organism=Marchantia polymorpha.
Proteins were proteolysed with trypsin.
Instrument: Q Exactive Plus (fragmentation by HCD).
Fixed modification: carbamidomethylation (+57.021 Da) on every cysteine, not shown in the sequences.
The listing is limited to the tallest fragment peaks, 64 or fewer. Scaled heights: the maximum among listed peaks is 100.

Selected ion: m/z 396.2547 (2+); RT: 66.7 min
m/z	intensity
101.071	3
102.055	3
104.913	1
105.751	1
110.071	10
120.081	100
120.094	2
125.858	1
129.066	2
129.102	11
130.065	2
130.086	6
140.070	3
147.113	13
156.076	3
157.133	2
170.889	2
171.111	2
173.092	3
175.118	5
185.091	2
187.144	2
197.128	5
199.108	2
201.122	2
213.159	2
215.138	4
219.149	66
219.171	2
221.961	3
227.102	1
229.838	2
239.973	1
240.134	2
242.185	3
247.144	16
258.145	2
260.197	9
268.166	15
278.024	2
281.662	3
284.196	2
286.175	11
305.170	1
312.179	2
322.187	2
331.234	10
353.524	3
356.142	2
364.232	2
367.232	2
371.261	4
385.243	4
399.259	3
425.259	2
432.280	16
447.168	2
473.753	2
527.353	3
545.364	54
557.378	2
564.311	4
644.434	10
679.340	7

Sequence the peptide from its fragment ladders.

Precursor m/z = 396.2547, charge = 2+, neutral mass = 790.495 Da.

y series | from C-terminus | start H2O + H+ (19.018):
y1 147.113: +128.095 = K
y2 260.197: +113.084 = L/I
y3 331.234: +71.037 = A
y4 432.280: +101.046 = T
y5 545.364: +113.084 = L/I
y6 644.434: +99.070 = V
Gap from the last y ion to MH+: 147.07 = F

Match: FVITALK, calculated mass 790.495 Da. These steps cannot tell L from I.

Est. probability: 0.99
Assigned peaks: F immonium at 120.081, a2 at 219.149, y5 at 545.364, y4 at 432.280, b2 at 247.144, int(ITA-H2O) at 268.166, y1 at 147.113, int(ITA) at 286.175, y1-H2O at 129.102, y3 at 331.234, y6 at 644.434, y2 at 260.197, y1-NH3 at 130.086, int(IT-H2O) at 197.128, int(IT) at 215.138, int(VITA) at 385.243, int(ITAL) at 399.259, y5-H2O at 527.353, int(TA) at 173.092, y2-H2O at 242.185, int(IT-CO) at 187.144, int(VI) at 213.159